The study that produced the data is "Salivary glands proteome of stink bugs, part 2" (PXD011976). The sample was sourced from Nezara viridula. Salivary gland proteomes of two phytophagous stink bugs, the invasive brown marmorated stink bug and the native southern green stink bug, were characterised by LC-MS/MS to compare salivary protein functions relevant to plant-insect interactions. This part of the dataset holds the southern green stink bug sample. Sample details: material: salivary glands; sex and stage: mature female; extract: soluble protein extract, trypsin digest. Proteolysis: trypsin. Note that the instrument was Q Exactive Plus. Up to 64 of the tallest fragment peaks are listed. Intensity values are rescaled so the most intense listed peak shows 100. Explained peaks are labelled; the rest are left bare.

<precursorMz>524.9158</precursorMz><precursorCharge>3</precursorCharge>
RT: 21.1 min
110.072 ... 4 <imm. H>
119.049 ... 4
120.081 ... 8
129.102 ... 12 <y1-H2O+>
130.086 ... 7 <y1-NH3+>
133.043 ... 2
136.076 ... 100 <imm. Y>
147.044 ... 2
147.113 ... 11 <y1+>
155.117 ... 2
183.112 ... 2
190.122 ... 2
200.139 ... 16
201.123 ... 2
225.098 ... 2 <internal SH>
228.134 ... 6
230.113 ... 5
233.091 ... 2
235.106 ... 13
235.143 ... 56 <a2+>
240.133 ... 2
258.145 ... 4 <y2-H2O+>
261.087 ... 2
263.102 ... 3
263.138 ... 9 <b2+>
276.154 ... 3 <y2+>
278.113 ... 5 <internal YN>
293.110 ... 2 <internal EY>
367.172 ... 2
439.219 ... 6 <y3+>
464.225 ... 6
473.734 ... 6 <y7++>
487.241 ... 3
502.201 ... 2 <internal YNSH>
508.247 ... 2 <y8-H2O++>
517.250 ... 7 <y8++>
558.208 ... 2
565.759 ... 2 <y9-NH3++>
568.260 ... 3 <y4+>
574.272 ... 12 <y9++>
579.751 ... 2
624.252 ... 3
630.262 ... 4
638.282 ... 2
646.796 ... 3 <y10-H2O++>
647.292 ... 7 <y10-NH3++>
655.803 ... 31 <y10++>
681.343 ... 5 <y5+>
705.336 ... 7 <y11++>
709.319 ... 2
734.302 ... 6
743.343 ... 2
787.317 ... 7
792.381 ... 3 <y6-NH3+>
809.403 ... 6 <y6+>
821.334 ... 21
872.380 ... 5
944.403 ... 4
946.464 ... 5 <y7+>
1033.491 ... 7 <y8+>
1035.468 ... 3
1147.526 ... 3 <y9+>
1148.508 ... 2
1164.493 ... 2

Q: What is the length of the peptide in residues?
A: Residue count: 12.

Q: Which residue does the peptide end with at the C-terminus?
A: K (lysine).

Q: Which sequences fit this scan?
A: YVYNSHQLEYEK [confident]